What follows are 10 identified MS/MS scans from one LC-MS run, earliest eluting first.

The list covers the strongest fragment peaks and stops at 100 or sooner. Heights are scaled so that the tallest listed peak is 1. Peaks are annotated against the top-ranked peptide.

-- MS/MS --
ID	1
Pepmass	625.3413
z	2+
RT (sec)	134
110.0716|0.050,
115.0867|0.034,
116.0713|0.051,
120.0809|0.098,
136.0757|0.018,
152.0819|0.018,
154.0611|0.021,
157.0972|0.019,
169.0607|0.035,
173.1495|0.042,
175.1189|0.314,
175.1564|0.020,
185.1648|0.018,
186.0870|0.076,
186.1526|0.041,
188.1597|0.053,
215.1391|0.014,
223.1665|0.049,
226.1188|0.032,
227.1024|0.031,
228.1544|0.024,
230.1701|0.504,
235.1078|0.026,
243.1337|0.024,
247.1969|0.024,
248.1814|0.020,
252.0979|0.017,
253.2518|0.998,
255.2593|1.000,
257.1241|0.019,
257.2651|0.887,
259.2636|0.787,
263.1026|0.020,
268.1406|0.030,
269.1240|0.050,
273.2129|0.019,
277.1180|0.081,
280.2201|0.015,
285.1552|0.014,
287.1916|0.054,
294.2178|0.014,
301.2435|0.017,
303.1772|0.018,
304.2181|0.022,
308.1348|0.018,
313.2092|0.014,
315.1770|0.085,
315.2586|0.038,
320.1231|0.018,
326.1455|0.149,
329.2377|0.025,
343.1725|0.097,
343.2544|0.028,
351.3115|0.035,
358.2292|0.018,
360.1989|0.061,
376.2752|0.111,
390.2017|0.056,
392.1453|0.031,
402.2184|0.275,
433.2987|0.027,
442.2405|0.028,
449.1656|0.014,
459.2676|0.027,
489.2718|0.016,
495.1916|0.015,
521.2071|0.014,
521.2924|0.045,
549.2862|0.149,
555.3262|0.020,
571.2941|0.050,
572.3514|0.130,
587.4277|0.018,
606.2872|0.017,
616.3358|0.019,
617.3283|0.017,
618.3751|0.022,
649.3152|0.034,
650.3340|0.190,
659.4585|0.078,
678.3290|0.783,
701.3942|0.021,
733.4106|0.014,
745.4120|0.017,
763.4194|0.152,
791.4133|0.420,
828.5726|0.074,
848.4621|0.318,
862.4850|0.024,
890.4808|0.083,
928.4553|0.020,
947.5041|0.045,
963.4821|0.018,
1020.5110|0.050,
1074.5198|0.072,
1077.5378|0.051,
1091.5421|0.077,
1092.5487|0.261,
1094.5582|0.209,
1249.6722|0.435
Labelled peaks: 120.0809 immonium F, 175.1189 y1, 230.1701 intact tag, 285.1552 int(VGQ), 287.1916 b1, 303.1772 y2, 343.1725 y3-NH3, 360.1989 y3, 390.2017 int(FEL), 392.1453 int(DFE), 402.2184 b2, 442.2405 y4-NH3, 459.2676 y4, 489.2718 int(FELV), 521.2924 a3, 549.2862 b3, 555.3262 y5-NH3, 572.3514 y5, 616.3358 parent-H2O++, 650.3340 a4, 678.3290 b4, 701.3942 y6, 763.4194 a5, 791.4133 b5, 848.4621 y7, 862.4850 a6, 890.4808 b6, 947.5041 b7, 963.4821 y8, 1249.6722 parent
Top candidate: (tmt)-GDFELVGQR - near certain
PTMs: a TMT 6/10/11-plex tag on the N-terminus; Theoretical neutral mass: 1248.6665 Da; Order not fixed by the main ion series: none

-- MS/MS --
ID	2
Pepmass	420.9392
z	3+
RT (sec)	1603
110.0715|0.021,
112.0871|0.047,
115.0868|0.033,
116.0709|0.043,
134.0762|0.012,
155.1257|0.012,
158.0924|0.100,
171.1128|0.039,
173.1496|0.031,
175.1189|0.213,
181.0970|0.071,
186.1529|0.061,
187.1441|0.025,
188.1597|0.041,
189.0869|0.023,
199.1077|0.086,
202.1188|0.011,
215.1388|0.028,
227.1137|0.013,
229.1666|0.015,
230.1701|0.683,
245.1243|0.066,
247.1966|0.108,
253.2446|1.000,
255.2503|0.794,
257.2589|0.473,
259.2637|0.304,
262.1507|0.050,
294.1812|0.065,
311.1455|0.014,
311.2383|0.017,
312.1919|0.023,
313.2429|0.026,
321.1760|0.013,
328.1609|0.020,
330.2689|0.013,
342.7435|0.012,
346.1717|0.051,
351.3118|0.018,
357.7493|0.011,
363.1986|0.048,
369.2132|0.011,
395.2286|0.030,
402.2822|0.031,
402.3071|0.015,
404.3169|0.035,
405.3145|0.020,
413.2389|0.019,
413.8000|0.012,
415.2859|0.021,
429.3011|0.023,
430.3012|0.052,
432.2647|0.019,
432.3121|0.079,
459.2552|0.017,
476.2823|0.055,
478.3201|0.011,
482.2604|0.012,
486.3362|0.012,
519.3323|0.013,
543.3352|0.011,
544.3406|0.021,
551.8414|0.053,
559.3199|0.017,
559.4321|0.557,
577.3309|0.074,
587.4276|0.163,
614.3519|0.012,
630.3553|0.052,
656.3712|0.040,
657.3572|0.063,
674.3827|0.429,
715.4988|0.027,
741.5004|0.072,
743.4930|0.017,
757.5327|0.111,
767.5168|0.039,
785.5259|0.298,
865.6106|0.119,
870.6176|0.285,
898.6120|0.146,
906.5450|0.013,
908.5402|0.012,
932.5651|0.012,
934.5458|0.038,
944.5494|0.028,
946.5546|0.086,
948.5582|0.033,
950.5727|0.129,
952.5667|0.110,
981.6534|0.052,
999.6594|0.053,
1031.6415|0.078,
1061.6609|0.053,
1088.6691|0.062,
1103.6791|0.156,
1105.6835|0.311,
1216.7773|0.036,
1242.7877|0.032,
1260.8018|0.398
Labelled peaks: 112.0871 immonium R-NH3, 158.0924 y1-NH3, 175.1189 y1, 230.1701 intact tag, 245.1243 y2-NH3, 262.1507 y2, 294.1812 int(PTI-H2O), 312.1919 int(PTI), 342.7435 b2++, 346.1717 y3-NH3, 363.1986 y3, 413.2389 int(PTIT), 459.2552 y4-NH3, 476.2823 y4, 559.3199 y5-H2O, 559.4321 a1, 577.3309 y5, 587.4276 b1, 656.3712 y6-H2O, 657.3572 y6-NH3, 674.3827 y6, 757.5327 a3, 767.5168 b3-H2O, 785.5259 b3, 870.6176 a4, 898.6120 b4, 981.6534 b5-H2O, 999.6594 b5, 1260.8018 parent
Top candidate: (tmt)-K(tmt)PTITSR - near certain
PTMs: a TMT 6/10/11-plex tag on the N-terminus and a TMT 6/10/11-plex tag on K1; Theoretical neutral mass: 1259.7967 Da; Order not fixed by the main ion series: none

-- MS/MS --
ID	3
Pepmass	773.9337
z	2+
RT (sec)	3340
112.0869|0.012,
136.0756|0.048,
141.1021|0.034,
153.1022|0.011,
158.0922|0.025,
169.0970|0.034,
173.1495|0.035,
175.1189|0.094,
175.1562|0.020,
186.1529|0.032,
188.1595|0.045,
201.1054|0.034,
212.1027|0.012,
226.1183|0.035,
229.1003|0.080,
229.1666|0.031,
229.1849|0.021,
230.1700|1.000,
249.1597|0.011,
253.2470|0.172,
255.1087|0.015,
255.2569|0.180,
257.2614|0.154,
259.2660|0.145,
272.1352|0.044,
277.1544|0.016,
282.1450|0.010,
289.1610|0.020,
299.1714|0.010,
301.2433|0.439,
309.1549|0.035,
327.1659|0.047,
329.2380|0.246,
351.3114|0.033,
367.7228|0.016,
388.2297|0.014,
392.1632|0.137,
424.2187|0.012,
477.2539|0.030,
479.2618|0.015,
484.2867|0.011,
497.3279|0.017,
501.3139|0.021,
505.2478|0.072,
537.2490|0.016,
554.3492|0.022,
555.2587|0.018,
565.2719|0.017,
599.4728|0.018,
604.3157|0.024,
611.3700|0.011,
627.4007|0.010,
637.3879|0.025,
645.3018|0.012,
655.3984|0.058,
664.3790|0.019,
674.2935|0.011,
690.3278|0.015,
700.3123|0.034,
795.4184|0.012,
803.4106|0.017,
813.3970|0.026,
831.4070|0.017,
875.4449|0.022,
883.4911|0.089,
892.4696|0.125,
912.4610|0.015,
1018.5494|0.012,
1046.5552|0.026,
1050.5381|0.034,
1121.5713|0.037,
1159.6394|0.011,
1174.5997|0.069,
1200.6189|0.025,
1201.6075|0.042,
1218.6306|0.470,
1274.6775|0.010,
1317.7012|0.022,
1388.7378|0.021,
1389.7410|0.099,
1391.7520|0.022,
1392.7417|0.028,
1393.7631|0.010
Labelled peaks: 112.0869 immonium R-NH3, 136.0756 immonium Y, 158.0922 y1-NH3, 175.1189 y1, 226.1183 int(PAG), 230.1700 intact tag, 272.1352 y2-NH3, 289.1610 y2, 301.2433 a1, 327.1659 int(PAGT), 329.2380 b1, 388.2297 y3, 392.1632 int(PMY), 424.2187 int(PAGTP), 484.2867 y4-NH3, 497.3279 b3, 501.3139 y4, 505.2478 int(PMYL), 554.3492 b4, 555.2587 int(PAGTPM), 604.3157 int(PMYLV), 627.4007 a5, 637.3879 b5-H2O, 655.3984 b5, 664.3790 y5, 795.4184 y6, 875.4449 y7-NH3, 883.4911 b7, 892.4696 y7, 1046.5552 b8, 1050.5381 y9, 1121.5713 y10, 1159.6394 b9, 1200.6189 y11-H2O, 1201.6075 y11-NH3, 1218.6306 y11
Top candidate: (tmt)-VPAGTPMYLVNR - near certain
PTMs: a TMT 6/10/11-plex tag on the N-terminus; Theoretical neutral mass: 1545.8540 Da; Order not fixed by the main ion series: none

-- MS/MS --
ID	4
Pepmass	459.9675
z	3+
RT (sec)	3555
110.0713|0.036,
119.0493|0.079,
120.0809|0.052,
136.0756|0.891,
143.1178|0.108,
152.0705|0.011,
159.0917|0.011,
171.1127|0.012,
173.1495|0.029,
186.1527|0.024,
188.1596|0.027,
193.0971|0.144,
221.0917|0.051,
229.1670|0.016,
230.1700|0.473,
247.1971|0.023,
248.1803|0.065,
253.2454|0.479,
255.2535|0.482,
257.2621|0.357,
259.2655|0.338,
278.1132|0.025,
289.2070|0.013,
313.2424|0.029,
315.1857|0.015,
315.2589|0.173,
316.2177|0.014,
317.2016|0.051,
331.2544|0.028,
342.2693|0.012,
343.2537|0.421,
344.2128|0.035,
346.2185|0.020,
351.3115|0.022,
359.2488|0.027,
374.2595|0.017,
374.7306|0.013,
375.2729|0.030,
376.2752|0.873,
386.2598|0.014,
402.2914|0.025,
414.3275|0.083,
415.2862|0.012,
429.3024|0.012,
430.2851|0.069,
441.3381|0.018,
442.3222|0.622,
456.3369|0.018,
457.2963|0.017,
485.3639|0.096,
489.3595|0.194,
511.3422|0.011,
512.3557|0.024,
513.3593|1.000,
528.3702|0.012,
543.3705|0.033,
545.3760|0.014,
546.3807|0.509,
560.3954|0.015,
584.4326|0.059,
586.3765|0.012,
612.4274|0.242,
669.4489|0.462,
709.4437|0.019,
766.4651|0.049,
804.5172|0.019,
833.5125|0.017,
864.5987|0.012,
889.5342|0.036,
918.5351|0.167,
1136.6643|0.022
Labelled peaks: 136.0756 immonium Y, 143.1178 int(VA-CO), 171.1127 int(VA), 193.0971 int(GY-CO), 221.0917 int(GY), 230.1700 intact tag, 278.1132 int(GYG), 315.2589 a1, 343.2537 b1, 359.2488 y1-NH3, 376.2752 y1, 414.3275 a2, 442.3222 b2, 485.3639 a3, 489.3595 y2, 513.3593 b3, 528.3702 y3-H2O, 546.3807 y3, 584.4326 a4, 612.4274 b4, 669.4489 b5, 709.4437 y4, 766.4651 y5, 889.5342 b7
Top candidate: (tmt)-LVAVGYGIK(tmt) - near certain
PTMs: a TMT 6/10/11-plex tag on the N-terminus and a TMT 6/10/11-plex tag on K9; Theoretical neutral mass: 1376.8797 Da; Order not fixed by the main ion series: none

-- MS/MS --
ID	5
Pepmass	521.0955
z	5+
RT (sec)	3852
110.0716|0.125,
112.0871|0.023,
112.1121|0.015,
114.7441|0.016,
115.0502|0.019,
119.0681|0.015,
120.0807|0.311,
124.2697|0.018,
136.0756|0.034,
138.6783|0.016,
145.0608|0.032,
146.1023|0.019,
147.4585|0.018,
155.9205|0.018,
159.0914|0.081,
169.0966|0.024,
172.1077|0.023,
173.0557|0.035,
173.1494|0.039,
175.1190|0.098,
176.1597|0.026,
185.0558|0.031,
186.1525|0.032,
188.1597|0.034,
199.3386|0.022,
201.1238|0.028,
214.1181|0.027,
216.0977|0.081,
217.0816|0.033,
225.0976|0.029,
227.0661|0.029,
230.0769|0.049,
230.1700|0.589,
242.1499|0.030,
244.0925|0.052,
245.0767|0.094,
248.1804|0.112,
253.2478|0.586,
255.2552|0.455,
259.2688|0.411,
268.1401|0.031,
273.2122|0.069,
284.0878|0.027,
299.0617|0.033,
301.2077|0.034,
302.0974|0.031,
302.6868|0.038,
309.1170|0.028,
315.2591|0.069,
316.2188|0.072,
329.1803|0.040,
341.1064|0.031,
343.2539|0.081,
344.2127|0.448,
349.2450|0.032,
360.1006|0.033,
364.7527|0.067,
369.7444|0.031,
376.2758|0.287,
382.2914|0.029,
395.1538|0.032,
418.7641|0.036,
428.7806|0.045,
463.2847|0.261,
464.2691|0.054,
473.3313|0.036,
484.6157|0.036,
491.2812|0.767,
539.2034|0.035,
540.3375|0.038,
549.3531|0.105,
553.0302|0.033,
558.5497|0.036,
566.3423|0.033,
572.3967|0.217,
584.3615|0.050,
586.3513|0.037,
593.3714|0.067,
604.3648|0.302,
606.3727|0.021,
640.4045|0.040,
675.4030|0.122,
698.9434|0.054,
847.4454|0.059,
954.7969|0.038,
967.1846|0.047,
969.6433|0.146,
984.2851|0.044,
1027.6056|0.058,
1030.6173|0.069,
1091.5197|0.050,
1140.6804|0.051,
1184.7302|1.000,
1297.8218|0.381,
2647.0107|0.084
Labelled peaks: 112.0871 immonium R-NH3, 120.0807 immonium F, 145.0608 int(GD-CO), 173.0557 int(GD), 201.1238 int(IS), 214.1181 int(NV), 216.0977 int(SQ), 217.0816 int(DE-CO), 227.0661 int(DE-H2O), 230.0769 int(DN), 230.1700 intact tag, 242.1499 int(QI), 244.0925 int(AGD), 245.0767 int(DE), 284.0878 int(GDE-H2O), 302.0974 int(GDE), 316.2188 a1, 329.1803 int(ISQ), 344.2127 b1, 360.1006 int(DED), 364.7527 y4++, 376.2758 y1, 428.7806 y5++, 463.2847 a2, 491.2812 b2, 549.3531 y7++, 572.3967 y3, 584.3615 y8-NH3++, 586.3513 b3-H2O, 604.3648 b3, 640.4045 y9-H2O++, 675.4030 b4, 698.9434 y10++, 847.4454 b6, 969.6433 y6, 1091.5197 b8, 1184.7302 y8, 1297.8218 y9
Top candidate: (tmt)-NFLAGDEDNVISQIQRPVK(tmt) - near certain
PTMs: a TMT 6/10/11-plex tag on the N-terminus and a TMT 6/10/11-plex tag on K19; Theoretical neutral mass: 2600.4328 Da; Order not fixed by the main ion series: G5-D6, E7-D8, P17-V18

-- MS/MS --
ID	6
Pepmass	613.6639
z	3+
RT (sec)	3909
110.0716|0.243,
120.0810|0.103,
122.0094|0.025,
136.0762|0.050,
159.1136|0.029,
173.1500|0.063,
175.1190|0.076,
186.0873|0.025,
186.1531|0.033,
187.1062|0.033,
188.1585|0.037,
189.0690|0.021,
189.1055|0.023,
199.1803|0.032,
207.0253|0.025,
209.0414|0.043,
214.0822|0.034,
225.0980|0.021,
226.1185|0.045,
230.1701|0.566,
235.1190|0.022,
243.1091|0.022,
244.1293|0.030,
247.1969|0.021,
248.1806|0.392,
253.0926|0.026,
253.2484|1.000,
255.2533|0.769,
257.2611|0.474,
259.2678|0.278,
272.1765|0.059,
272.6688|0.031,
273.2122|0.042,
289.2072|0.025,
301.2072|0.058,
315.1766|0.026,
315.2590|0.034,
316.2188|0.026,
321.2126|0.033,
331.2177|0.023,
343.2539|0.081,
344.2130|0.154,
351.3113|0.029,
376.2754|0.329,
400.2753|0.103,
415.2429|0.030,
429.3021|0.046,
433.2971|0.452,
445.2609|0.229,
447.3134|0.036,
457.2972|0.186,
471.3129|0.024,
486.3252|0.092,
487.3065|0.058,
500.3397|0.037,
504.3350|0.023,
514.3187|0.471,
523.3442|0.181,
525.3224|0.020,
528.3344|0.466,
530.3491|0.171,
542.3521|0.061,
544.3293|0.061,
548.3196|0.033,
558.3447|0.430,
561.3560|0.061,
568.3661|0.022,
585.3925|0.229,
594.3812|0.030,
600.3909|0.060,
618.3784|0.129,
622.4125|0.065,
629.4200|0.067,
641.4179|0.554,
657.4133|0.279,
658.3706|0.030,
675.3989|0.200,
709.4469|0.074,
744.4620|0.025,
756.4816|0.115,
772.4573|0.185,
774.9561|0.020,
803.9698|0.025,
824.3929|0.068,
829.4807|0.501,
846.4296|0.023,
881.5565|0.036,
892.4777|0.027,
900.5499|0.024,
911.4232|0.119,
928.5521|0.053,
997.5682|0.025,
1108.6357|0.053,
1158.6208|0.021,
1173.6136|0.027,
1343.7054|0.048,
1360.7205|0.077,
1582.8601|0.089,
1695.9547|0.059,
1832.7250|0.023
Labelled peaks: 226.1185 int(GVS-H2O), 230.1701 intact tag, 243.1091 int(GGQ), 244.1293 int(GVS), 272.6688 y3-NH3++, 316.2188 a1, 344.2130 b1, 376.2754 y1, 429.3021 a2, 433.2971 y2, 457.2972 b2, 500.3397 a3, 528.3344 b3, 544.3293 y3-NH3, 561.3560 y3, 618.3784 y4, 641.4179 b4, 658.3706 y5-NH3, 675.3989 y5, 744.4620 a5, 772.4573 b5, 824.3929 y6, 829.4807 b6, 900.5499 a7, 911.4232 y7, 928.5521 b7, 997.5682 b8-H2O
Top candidate: [+229.1629]-NLALMGVSC[+45.9877]GGQGK[+229.1629] - very likely

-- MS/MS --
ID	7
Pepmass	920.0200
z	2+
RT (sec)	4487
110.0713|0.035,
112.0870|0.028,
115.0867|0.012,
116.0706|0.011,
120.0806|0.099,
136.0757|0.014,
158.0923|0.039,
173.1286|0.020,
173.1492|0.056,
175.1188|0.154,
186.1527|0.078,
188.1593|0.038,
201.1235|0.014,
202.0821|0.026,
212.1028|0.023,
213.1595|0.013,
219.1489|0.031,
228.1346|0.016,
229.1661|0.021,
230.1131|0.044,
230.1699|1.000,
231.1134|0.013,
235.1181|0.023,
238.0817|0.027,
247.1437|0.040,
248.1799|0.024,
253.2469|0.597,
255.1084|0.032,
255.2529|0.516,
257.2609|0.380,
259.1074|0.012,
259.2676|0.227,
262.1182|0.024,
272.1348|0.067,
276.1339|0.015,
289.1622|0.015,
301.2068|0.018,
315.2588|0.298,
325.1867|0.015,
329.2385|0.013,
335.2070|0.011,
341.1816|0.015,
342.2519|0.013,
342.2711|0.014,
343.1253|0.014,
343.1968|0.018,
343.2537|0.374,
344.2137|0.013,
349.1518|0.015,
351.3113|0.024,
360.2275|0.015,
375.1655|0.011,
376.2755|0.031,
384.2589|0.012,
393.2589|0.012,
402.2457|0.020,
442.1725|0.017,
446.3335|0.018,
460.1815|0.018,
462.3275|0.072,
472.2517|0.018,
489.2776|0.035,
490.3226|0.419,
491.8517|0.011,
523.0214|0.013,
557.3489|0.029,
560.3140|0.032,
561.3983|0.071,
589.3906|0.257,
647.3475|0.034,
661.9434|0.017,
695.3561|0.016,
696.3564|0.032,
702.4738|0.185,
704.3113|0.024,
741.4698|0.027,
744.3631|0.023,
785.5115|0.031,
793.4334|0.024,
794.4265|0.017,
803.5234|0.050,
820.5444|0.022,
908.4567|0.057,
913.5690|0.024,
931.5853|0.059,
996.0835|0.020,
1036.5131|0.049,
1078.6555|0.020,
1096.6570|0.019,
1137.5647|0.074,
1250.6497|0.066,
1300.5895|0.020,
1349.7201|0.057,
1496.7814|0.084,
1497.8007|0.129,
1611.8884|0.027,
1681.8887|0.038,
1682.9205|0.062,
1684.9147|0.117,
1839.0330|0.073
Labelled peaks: 112.0870 immonium R-NH3, 120.0806 immonium F, 158.0923 y1-NH3, 175.1188 y1, 230.1699 intact tag, 272.1348 y2-NH3, 289.1622 y2, 315.2588 a1, 325.1867 int(LTQ-H2O), 343.1968 int(LTQ), 343.2537 b1, 349.1518 int(FNS), 360.2275 int(FVL), 402.2457 y3, 462.3275 a2, 472.2517 y4-NH3, 489.2776 y4, 490.3226 b2, 560.3140 y5, 561.3983 a3, 589.3906 b3, 647.3475 y6, 702.4738 b4, 744.3631 y7-NH3, 785.5115 b5-H2O, 803.5234 b5, 908.4567 y8, 913.5690 b6-H2O, 931.5853 b6, 1036.5131 y9, 1078.6555 b7, 1137.5647 y10, 1250.6497 y11, 1349.7201 y12, 1496.7814 y13, 1839.0330 parent
Top candidate: (tmt)-IFVLTQFNSASLNR - near certain
PTMs: a TMT 6/10/11-plex tag on the N-terminus; Theoretical neutral mass: 1838.0253 Da; Order not fixed by the main ion series: none

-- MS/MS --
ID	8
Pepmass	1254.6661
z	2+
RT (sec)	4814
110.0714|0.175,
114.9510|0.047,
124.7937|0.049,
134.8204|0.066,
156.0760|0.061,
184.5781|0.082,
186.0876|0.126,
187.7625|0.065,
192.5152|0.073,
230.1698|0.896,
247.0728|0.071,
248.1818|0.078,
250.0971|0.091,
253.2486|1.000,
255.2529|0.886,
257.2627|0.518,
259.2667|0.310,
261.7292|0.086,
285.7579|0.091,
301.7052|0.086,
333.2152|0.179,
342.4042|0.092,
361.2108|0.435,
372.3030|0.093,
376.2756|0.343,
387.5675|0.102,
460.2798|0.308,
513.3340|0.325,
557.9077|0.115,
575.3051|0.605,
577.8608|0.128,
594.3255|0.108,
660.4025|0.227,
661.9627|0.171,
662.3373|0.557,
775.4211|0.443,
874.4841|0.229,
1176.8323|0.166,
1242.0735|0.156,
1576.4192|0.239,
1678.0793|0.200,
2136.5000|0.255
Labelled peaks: 110.0714 immonium H, 230.1698 intact tag, 333.2152 a1, 361.2108 b1, 376.2756 y1, 460.2798 b2, 513.3340 y2, 575.3051 b3, 660.4025 y3, 662.3373 b4, 775.4211 b5, 874.4841 b6
Top candidate: [+229.1629]-MVDSLVGQNLC[+45.9877]VSNIFHK[+229.1629] - very likely

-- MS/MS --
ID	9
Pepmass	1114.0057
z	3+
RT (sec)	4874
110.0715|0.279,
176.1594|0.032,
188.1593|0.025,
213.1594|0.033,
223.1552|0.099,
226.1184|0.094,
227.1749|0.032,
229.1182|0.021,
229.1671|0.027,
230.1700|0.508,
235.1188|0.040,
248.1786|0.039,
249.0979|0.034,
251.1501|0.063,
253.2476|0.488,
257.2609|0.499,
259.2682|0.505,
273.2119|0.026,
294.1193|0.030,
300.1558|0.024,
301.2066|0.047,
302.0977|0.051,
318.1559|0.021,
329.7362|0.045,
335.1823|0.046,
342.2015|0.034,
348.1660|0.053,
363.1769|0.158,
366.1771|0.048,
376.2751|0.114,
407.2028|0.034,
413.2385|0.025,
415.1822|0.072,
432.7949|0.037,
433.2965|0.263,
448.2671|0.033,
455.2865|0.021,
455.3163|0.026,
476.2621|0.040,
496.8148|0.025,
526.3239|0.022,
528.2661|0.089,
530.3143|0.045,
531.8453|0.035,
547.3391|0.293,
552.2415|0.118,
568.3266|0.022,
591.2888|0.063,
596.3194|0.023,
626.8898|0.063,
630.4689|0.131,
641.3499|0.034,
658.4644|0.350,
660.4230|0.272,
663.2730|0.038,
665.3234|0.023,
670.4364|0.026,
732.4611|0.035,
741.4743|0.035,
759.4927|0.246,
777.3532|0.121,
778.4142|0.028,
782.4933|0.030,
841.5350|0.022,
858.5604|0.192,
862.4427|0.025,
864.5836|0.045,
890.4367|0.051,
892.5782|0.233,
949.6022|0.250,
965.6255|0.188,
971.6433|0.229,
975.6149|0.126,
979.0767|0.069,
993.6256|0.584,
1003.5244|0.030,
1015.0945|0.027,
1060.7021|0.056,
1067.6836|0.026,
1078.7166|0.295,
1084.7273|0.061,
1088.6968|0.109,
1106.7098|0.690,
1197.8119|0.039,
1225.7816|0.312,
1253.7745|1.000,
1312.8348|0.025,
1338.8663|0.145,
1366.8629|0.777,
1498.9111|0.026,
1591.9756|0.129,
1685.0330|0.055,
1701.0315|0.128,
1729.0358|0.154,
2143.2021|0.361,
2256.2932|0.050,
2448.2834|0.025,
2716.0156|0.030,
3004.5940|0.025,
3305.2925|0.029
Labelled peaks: 110.0715 immonium H, 213.1594 int(LV), 223.1552 int(HI-CO), 226.1184 int(PQ), 227.1749 int(LI), 229.1182 int(ID), 230.1700 intact tag, 235.1188 int(PH), 251.1501 int(HI), 273.2119 a1, 300.1558 int(IDA), 301.2066 b1, 302.0977 int(DAD), 329.7362 b2++, 342.2015 int(DLI), 363.1769 int(PQH), 366.1771 int(HID), 376.2751 y1, 413.2385 int(ADLI), 415.1822 int(IDAD), 433.2965 y2, 455.2865 int(DLIL), 455.3163 int(K(tmt)P), 476.2621 int(LPQH), 530.3143 y3-NH3, 547.3391 y3, 591.2888 int(PQHID), 596.3194 int(PHTIF), 630.4689 a2, 658.4644 b2, 660.4230 y4, 732.4611 b9++, 759.4927 y5, 841.5350 y6-NH3, 858.5604 y6, 864.5836 a4, 892.5782 b4, 965.6255 a5, 971.6433 y7, 975.6149 b5-H2O, 979.0767 b13++, 993.6256 b5, 1078.7166 a6, 1084.7273 y8, 1088.6968 b6-H2O, 1106.7098 b6, 1197.8119 y9, 1225.7816 a7, 1253.7745 b7, 1312.8348 y10, 1338.8663 a8, 1366.8629 b8, 1498.9111 y12, 1591.9756 b10, 1701.0315 a11, 1729.0358 b11, 2143.2021 b15, 2256.2932 b16
Top candidate: (tmt)-AK(tmt)PHTIFLPQHIDADLILVVLNGK(tmt) - near certain
PTMs: a TMT 6/10/11-plex tag on the N-terminus, a TMT 6/10/11-plex tag on K2 and a TMT 6/10/11-plex tag on K24; Theoretical neutral mass: 3339.0051 Da; Order not fixed by the main ion series: P3-H4

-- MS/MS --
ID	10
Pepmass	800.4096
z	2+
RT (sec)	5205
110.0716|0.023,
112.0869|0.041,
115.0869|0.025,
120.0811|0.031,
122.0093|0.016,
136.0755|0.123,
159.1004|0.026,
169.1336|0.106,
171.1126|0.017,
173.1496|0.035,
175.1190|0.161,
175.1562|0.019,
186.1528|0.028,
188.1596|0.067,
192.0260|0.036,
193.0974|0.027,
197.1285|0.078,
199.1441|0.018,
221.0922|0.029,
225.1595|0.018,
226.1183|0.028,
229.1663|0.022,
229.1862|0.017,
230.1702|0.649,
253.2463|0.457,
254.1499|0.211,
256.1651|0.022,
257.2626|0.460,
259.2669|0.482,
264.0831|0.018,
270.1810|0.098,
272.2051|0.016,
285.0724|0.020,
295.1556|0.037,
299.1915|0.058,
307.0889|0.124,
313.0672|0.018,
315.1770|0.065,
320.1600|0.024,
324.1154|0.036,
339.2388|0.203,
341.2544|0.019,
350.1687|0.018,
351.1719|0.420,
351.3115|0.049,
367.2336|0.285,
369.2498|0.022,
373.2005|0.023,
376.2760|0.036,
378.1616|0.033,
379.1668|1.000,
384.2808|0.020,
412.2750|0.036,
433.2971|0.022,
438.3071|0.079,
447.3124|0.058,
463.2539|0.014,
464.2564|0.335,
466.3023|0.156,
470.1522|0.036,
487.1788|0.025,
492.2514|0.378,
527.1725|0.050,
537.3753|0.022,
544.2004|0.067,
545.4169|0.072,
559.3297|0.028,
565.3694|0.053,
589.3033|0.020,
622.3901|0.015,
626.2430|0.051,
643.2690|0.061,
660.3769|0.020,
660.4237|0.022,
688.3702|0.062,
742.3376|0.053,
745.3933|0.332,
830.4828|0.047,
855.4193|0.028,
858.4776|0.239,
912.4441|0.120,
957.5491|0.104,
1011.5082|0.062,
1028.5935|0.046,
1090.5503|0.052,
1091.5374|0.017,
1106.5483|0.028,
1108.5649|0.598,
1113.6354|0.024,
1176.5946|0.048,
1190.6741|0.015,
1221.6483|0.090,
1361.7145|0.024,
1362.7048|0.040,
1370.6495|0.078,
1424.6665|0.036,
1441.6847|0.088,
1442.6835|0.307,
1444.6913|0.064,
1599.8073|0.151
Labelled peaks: 112.0869 immonium R-NH3, 136.0755 immonium Y, 169.1336 int(PV-CO), 171.1126 int(GL), 175.1190 y1, 193.0974 int(GY-CO), 197.1285 int(PV), 199.1441 int(VV), 221.0922 int(GY), 230.1702 intact tag, 254.1499 int(PVG), 256.1651 int(VVG), 270.1810 int(VGL), 285.0724 int(YC[+45.9877]-CO), 307.0889 y2-NH3, 313.0672 int(YC[+45.9877]), 320.1600 int(VGY), 324.1154 y2, 351.1719 a1, 367.2336 int(IPVG), 369.2498 int(VGLV), 379.1668 b1, 464.2564 a2, 466.3023 int(PVGLV), 470.1522 y3-NH3, 487.1788 y3, 492.2514 b2, 527.1725 y4-NH3, 544.2004 y4, 565.3694 int(PVGLVV), 589.3033 b3, 626.2430 y5-NH3, 643.2690 y5, 660.3769 a4, 688.3702 b4, 742.3376 y6, 745.3933 b5, 830.4828 a6, 855.4193 y7, 858.4776 b6, 912.4441 y8, 957.5491 b7, 1011.5082 y9, 1091.5374 y10-NH3, 1108.5649 y10, 1113.6354 b9, 1221.6483 y11, 1599.8073 parent
Top candidate: [+229.1629]-C[+45.9877]IPVGLVVGYC[+45.9877]R - very likely

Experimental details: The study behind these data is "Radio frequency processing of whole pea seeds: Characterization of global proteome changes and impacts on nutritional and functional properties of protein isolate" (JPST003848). organism=Lathyrus oleraceus subsp. oleraceus. Conditions of this sample: material: seed protein isolate. Proteins were proteolysed with trypsin. Spectrometer: Q Exactive.